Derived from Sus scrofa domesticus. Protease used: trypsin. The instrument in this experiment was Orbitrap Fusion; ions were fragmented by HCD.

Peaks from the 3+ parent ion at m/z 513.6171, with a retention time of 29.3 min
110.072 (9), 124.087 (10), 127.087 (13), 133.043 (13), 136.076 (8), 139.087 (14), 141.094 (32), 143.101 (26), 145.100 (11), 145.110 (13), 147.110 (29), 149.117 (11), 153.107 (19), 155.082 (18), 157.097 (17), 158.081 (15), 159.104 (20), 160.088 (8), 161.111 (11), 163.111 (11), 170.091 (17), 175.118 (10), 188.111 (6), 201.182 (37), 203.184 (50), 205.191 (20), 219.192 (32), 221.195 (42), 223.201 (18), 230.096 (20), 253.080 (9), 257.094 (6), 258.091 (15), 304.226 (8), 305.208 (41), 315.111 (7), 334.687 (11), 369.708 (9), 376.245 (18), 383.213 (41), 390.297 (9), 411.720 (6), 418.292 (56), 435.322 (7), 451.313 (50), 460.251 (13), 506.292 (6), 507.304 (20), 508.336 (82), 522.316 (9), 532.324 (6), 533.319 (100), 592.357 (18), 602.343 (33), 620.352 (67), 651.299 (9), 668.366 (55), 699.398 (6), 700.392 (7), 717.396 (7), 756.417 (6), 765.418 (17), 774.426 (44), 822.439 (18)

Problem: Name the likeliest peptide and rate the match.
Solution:
#1 (+304.21)-LDSPGPC(+57.02)GK(+304.21) (prob. 99%)

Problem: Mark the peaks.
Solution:
ion	m/z
internal PG-CO	127.087
imm(C(cam))	133.043
internal PG	155.082
internal PC(+57.02)-CO	230.096
internal PC(+57.02)	258.091
internal GPC(+57.02)	315.111
y3++	334.687
y4++	383.213
a1+	390.297
y5++	411.720
b1+	418.292
y1+	451.313
y6++	460.251
y2+	508.336
b2+	533.319
a3+	592.357
b3-H2O+	602.343
b3+	620.352
y3+	668.366
b4-H2O+	699.398
b5-H2O+	756.417
y4+	765.418
b5+	774.426
y5+	822.439

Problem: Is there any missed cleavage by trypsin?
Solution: Count: 0.

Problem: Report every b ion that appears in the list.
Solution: b1, b2, b3 and b5.